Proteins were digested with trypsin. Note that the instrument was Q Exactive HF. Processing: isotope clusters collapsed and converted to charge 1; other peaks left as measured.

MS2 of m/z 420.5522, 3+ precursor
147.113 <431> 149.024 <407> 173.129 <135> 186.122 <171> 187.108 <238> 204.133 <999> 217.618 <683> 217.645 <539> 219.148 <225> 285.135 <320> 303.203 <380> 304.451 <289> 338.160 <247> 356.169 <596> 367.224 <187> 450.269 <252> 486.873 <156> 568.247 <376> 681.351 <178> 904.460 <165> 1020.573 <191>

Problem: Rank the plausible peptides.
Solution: AFHPDLEFVGK
Confidence: confident

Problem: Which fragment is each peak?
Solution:
- y_1, 147.113
- y_2-H2O, 186.122
- y_2-NH3, 187.108
- y_2, 204.133
- internal FH, 285.135
- y_3, 303.203
- b_3-H2O, 338.160
- b_3, 356.169
- y_4, 450.269
- b_5, 568.247
- y_8, 904.460